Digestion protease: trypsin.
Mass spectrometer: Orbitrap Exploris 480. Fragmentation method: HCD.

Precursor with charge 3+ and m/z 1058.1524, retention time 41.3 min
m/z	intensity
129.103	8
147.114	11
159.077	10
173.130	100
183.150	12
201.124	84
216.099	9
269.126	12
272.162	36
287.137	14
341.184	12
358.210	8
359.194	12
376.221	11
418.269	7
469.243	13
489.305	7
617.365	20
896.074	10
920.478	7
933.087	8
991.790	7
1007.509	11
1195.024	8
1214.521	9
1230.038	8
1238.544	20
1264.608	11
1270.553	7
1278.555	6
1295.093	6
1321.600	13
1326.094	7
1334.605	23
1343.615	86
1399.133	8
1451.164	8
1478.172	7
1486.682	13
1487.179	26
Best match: TVASQPISTQTLVEGENDEQSSTDQASAIK with a calcium ion in place of two protons (+37.947 Da) (unlocalised) - weak
Neutral mass: 3171.435 Da
Assigned peaks:
- 129.103: y1-H2O
- 147.114: y1
- 159.077: AS internal
- 173.130: a2
- 201.124: b2
- 216.099: SQ internal
- 269.126: ASQ-H2O internal
- 272.162: b3
- 287.137: ASQ internal
- 341.184: b4-H2O
- 359.194: b4
- 418.269: y4
- 469.243: b5-H2O
- 489.305: y5
- 617.365: y6
- 920.478: y9
- 1007.509: y10
- 1195.024: y22²⁺
- 1230.038: y23-NH3²⁺
- 1238.544: y23²⁺
- 1264.608: y12
- 1295.093: y24²⁺
- 1334.605: y25-H2O²⁺
- 1343.615: y25²⁺
- 1399.133: y26-NH3²⁺
- 1451.164: y27²⁺
- 1478.172: y28-NH3²⁺
- 1486.682: y28²⁺
- 1487.179: y28²⁺ 13C